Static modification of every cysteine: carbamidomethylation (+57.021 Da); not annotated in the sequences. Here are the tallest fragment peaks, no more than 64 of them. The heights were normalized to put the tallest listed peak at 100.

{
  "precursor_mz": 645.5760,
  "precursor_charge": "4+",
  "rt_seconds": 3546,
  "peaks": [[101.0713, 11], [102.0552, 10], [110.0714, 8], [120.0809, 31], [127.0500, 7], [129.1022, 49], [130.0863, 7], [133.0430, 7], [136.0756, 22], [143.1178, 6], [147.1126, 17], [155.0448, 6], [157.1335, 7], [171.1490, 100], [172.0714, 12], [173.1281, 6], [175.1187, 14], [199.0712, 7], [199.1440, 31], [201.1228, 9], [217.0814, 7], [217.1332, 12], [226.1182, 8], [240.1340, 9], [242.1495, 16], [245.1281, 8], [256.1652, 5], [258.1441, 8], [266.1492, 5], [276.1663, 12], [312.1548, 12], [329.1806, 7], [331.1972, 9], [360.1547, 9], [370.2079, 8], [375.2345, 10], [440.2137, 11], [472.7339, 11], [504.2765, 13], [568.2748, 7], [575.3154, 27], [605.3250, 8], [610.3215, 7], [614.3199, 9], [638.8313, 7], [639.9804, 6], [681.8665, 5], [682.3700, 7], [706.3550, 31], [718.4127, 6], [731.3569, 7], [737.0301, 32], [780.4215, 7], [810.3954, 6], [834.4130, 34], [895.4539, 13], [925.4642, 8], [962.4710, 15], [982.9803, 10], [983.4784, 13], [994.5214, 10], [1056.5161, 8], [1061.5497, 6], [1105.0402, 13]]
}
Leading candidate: VVGNPFDSKTEQGPQVDETQFKK selected as M+1
Conf.: 90%
Mods: none | Molecular formula: C113H176N30O39 | Explained intensity: 49% | Bond coverage: 12 of 22 | From protein: Aldehyde dehydrogenase, mitochondrial (ALDH2, P05091) | Location: 347-369 | Protein's organism: Homo sapiens | Precursor neutral mass: 2578.275 Da (M+1 peak) | Residues whose order the peaks leave open: S8-Q12, P14-Q15, E18-K22
Fragment matches: 147.1126 is y1 | 780.4215 is y6 | 895.4539 is y7 | 994.5214 is y8 | 610.3215 is y10(2+) | 638.8313 is y11(2+) | 925.4642 is y16(2+) | 982.9803 is y17(2+) | 1056.5161 is y18(2+) | 1105.0402 is y19(2+) | 737.0301 is y19(3+) | 199.1440 is b2 | 256.1652 is b3 | 370.2079 is b4 | 129.1022 is y1-H2O | 130.0863 is y1-NH3 | 171.1490 is a2 | 360.1547 is PFD internal | 440.2137 is PQVD internal | 101.0713 is immonium Q | 102.0552 is immonium E | 120.0809 is immonium F | 983.4784 is y17(2+)+i

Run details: The sample was obtained from Homo sapiens. Conditions of this sample: method: strong cation exchange fractionation; extract: strong cation exchange peptide fraction; fraction: SCX fraction 5. The proteins had been digested by trypsin. Precursors were fragmented using HCD.